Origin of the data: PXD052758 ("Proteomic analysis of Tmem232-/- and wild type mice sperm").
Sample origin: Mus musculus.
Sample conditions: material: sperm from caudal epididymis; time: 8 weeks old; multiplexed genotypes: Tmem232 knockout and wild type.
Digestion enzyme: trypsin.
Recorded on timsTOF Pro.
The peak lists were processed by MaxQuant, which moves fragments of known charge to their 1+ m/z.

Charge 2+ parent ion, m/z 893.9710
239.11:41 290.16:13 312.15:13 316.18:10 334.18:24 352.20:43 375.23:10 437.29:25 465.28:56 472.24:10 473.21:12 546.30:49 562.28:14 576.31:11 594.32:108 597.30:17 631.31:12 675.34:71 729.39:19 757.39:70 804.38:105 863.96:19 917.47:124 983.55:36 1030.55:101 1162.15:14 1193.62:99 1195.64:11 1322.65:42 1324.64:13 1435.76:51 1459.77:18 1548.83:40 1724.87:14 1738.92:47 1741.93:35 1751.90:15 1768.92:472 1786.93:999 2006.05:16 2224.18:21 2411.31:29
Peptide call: HTLLEYLLEEGNLSR, 99%
Modified residues: none
Chemical formula: C79H127N21O26
Precursor error: +0.7 ppm
Cleavages seen: 10 of 14
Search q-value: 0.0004
Protein: L-amino-acid oxidase (Il4i1, O09046)
Protein positions: 208-222
Taxon: Mus musculus
Interpreted peaks:
m/z 1786.93: parent
m/z 917.47: y8
m/z 594.32: b5
m/z 804.38: y7
m/z 1030.55: y9
m/z 1193.62: y10
m/z 675.34: y6
m/z 757.39: b6
m/z 465.28: b4
m/z 1435.76: y12
m/z 546.30: y5
m/z 352.20: b3
m/z 1322.65: y11
m/z 239.11: b2
m/z 1548.83: y13
m/z 983.55: b8
m/z 437.29: a4
m/z 334.18: b3-H2O
m/z 729.39: a6
m/z 597.30: y10^2
m/z 576.31: b5-H2O
m/z 472.24: y4-NH3
m/z 375.23: y3